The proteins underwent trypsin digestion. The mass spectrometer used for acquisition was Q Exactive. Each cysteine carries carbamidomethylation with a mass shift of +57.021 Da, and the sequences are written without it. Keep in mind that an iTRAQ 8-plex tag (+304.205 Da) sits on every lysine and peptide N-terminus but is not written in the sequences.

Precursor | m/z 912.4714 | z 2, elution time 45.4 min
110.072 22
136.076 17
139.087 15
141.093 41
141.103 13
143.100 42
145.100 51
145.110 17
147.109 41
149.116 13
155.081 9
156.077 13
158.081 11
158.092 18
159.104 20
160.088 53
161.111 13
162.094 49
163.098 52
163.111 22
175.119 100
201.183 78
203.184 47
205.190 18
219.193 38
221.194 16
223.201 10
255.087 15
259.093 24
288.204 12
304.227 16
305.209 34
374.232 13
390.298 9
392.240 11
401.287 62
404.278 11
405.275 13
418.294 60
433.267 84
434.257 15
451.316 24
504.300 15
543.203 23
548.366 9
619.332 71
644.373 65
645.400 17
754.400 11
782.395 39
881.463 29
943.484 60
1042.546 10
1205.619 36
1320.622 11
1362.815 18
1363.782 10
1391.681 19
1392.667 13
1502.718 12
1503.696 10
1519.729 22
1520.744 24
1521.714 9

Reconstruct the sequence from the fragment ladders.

For precursor m/z 912.4714 and charge 2+: neutral mass 1822.928 Da.

y ladder (C-terminus first), start = water + proton (19.018):
y1 175.119: +156.101 = R
y2 288.204: +113.085 = L/I
y3 401.287: +113.083 = L/I
y5 644.373: +243.086 = possibly D + Q, or E + N, or G + W
y 943.484: +299.111 = an unassigned stretch
y 1042.546: +99.062 = V
y 1205.619: +163.073 = Y
y 1391.681: +186.062 = possibly W, or A + D, or E + G
Last y ion to whole peptide (MH+): 432.25 = Q with the terminal +304.21

The b ions, taken from the N-terminus, build up from a proton (1.007):
b1 433.267: +432.260 = Q with the terminal +304.21
b2 504.300: +71.033 = A
b3 619.332: +115.032 = D
b4 782.395: +163.063 = Y
b5 881.463: +99.068 = V

That gives QADYV(299.111 Da)(243.086 Da)LLR; these steps do not settle the rest. Each L may be isoleucine.

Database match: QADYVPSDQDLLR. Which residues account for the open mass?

- PSD: calculated 299.112, observed 299.111
- QD: calculated 243.086, observed 243.086
Calculated mass 1822.937 Da; observed 1822.928 Da.

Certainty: 0.99
Peak assignments: imm Y = 136.076, y1-NH3+ = 158.092, y1+ = 175.119, y2+ = 288.204, y3+ = 401.287, a1+ = 405.275, b1+ = 433.267, b2+ = 504.300, PSDQD internal = 543.203, b3+ = 619.332, y5+ = 644.373, a4+ = 754.400, b4+ = 782.395, b5+ = 881.463, y8+ = 943.484, y9+ = 1042.546, y10+ = 1205.619, y11+ = 1320.622, y12+ = 1391.681, b11-NH3+ = 1519.729, b11-NH3+ 13C = 1520.744